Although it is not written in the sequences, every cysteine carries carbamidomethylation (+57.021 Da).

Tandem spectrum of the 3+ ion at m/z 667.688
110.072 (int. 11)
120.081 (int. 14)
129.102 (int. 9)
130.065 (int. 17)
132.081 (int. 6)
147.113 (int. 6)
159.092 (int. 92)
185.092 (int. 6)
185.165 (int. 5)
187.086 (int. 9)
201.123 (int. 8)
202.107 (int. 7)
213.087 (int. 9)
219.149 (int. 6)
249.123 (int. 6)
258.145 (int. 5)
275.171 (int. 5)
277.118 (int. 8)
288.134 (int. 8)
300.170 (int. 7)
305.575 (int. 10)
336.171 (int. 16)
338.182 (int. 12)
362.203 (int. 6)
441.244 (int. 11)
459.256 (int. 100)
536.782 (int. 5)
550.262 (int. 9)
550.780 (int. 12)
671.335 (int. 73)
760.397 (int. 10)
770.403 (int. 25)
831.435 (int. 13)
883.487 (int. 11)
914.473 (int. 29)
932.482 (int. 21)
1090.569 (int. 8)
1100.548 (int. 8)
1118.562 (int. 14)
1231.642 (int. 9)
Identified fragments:
y1 +K: 147.113
y2 +Q: 275.171
y3 +S: 362.203
y4 +P: 459.256
y6 +PD: 671.335
y6(2+): 336.171
y7 +V: 770.403
y8 +L: 883.487
b2 +SL: 201.123
b3 +H: 338.182
b5 +PD: 550.262
b7 +PI: 760.397
b8 +A: 831.435
b9 +T: 932.482
b10 +W: 1118.562
b11 +L: 1231.642
y1-H2O: 129.102
y2-NH3: 258.145
y4-H2O: 441.244
b9-H2O: 914.473
b10-H2O: 1100.548
b10-H2O(2+): 550.780
a10: 1090.569
internal PS: 185.092
internal PD: 213.087
internal TW: 288.134
internal WL: 300.170
Imm-H: 110.072
Imm-W: 159.092
Putative peptide: SLHPDPIATWLVPDPSQK
ID confidence: 0.99
Mods: none; Calculated monoisotopic mass: 2000.0367 Da; Backbone bonds with an ion: 13 of 17; Specificity: one end was not made by the enzyme

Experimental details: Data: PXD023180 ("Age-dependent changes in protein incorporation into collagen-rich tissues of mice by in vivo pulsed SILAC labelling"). The analysed material came from Mus musculus. Cleavage enzyme: trypsin. Precursors were fragmented using HCD.